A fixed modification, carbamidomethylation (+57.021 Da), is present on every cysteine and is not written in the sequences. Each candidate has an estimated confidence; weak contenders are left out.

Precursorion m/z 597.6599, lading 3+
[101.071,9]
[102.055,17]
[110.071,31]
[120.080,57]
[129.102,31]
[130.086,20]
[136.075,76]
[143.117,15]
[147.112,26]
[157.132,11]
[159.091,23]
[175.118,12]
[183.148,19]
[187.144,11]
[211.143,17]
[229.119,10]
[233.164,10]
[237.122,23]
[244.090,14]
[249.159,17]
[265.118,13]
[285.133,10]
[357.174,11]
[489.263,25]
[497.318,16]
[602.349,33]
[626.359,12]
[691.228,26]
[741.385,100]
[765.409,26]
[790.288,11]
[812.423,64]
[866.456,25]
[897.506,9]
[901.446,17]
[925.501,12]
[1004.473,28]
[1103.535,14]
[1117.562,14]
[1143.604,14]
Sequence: RLNIEDALTYLDQVK - 99%
PTMs: none; Intensity explained: 63%; Observed mass: 1789.958 Da; Order not shown by the fragments: R1-I4, D12-V14
Explained peaks:
[101.071,9] imm Q
[102.055,17] imm E
[110.071,31] unassigned
[120.080,57] unassigned
[129.102,31] y1-H2O
[130.086,20] y1-NH3
[136.075,76] imm Y
[143.117,15] unassigned
[147.112,26] y1
[157.132,11] unassigned
[159.091,23] unassigned
[175.118,12] unassigned
[183.148,19] unassigned
[187.144,11] unassigned
[211.143,17] unassigned
[229.119,10] int(LD)
[233.164,10] unassigned
[237.122,23] int(TY-CO)
[244.090,14] int(DQ)
[249.159,17] b4++
[265.118,13] int(TY)
[285.133,10] unassigned
[357.174,11] int(NIE)
[489.263,25] y4
[497.318,16] b4
[602.349,33] y5
[626.359,12] b5
[691.228,26] unassigned
[741.385,100] b6
[765.409,26] y6
[790.288,11] unassigned
[812.423,64] b7
[866.456,25] y7
[897.506,9] a8
[901.446,17] unassigned
[925.501,12] b8
[1004.473,28] unassigned
[1103.535,14] unassigned
[1117.562,14] unassigned
[1143.604,14] unassigned

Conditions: The sample is from Saccharomycopsis capsularis. Recorded for this sample: strain: CBS5638; material: cells; time: 3 days (vegetative growth); medium: YPD agar. Proteins were subjected to digestion with trypsin. Instrument for these spectra: Q Exactive. The software merged each recognised isotope cluster into one peak at charge 1.